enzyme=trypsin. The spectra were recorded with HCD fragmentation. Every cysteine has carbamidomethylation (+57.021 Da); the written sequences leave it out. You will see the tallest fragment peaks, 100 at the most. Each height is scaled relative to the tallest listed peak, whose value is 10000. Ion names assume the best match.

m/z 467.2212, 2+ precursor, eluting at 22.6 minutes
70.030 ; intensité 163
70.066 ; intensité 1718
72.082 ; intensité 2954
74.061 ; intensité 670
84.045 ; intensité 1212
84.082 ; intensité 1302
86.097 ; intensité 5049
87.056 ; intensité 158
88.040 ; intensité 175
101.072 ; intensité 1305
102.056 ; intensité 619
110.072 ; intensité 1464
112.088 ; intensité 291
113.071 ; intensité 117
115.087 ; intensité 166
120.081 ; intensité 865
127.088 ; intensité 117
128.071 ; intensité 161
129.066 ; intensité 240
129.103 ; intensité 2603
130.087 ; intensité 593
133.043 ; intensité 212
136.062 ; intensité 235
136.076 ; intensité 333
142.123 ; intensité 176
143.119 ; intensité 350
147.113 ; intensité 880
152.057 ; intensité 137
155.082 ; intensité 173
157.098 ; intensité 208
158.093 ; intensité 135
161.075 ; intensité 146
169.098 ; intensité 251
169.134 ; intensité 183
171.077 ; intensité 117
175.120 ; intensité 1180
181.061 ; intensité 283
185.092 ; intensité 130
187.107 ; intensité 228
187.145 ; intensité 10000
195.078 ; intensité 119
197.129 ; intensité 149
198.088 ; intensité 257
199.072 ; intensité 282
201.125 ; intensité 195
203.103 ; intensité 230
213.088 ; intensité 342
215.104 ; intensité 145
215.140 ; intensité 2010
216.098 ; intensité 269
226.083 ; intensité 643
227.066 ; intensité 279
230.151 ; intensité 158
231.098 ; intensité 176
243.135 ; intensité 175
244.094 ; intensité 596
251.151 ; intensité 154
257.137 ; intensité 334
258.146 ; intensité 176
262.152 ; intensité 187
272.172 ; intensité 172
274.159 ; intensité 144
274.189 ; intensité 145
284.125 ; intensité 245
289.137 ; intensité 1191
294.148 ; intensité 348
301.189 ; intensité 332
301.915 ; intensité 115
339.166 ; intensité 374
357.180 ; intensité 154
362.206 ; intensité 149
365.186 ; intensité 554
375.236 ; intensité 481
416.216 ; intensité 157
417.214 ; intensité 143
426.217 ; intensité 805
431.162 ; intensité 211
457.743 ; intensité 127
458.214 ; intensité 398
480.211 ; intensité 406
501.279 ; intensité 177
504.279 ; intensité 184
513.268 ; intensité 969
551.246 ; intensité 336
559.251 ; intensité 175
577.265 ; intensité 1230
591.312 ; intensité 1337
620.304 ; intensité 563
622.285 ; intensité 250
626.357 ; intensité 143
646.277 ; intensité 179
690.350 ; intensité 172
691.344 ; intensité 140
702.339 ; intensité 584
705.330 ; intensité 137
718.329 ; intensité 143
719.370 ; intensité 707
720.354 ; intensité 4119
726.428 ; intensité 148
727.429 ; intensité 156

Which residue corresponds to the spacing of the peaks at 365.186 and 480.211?
The difference is 115.025, which corresponds to aspartate (D), residue mass 115.027.

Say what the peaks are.
147.113: y1; 294.148: y2; 365.186: y3; 480.211: y4; 577.265: y5; 289.137: y5(2+); 690.350: y6; 244.094: b2; 357.180: b3; 129.103: y1-18; 130.087: y1-17; 230.151: y2-64; 301.189: y3-64; 416.216: y4-64; 513.268: y5-64; 559.251: y5-18; 257.137: y5-64(2+); 626.357: y6-64; 226.083: b2-18; 227.066: b2-17; 339.166: b3-18; 551.246: b5-18; 622.285: b6-18; 101.072: a1; 216.098: a2; 458.214: prec-18(2+); 284.125: int PDA; 431.162: int PDAM(+15.99); 70.066: P immonium; 84.045: Q-17 immonium; 84.082: K-17 immonium; 86.097: L/I immonium; 88.040: D immonium

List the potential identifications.
QDLPDAM(+15.99)K [secure]

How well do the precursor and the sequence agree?
The error is +0.6 ppm, given a calculated m/z of 467.2209.

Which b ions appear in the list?
b2 and b3.